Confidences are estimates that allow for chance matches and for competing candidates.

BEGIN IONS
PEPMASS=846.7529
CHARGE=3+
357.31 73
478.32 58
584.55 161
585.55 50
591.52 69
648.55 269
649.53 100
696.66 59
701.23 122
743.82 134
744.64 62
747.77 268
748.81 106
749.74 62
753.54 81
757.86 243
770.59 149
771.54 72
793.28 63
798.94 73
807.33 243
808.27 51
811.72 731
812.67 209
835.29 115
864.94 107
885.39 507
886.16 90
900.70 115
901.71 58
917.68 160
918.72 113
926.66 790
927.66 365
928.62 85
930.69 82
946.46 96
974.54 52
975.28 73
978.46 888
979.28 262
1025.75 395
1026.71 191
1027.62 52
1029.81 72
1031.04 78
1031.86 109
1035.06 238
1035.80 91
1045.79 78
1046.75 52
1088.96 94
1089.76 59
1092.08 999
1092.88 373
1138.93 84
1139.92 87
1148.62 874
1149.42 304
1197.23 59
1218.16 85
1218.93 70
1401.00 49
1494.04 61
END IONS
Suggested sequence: NEINLWFKPEELVDYGLDSEK
Confidence: secure
Modified residues: none; Chemical formula: C116H172N26O38; Calculated monoisotopic mass: 2537.2326 Da; Mass error: +1.7 ppm; Share of listed intensity explained: 56%; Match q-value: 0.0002; Precursor neutral mass: 2537.237 Da; Order not fixed by the main ion series: N1-I3, N4-L5, P9-E11, D14-Y15, S19-K21
Identified fragments: 978.46 [y16++]; 926.66 [y8]; 811.72 [y14++ or y7]; 885.39 [y15++]; 1025.75 [y9]; 927.66 [y8 isotope]; 648.55 [y6]; 747.77 [y13++]; 807.33 [b13++]; 757.86 [b12++]; 1026.71 [y9 isotope]; 584.55 [b5]; 917.68 [b7]; 770.59 [b6]; 701.23 [b11++]; 900.70 [b7-NH3]; 918.72 [b7 isotope]; 649.53 [y6 isotope]; 946.46 [b15++]; 1088.96 [b18++]; 753.54 [b6-NH3]; 1045.79 [b8]; 357.31 [b3]; 771.54 [b6 isotope]; 591.52 [y5]; 1494.04 [y13]; 901.71 [b7-NH3 isotope]; 478.32 [y4]; 1046.75 [b8 isotope]; 585.55 [b5 isotope]; 1401.00 [b11]

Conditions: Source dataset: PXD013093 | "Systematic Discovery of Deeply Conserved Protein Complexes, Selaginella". In terms of species, the sample is from Selaginella moellendorffii. The proteins underwent trypsin digestion. Measured on Orbitrap Fusion Lumos. The fragment scans are low resolution (about ±0.5 m/z).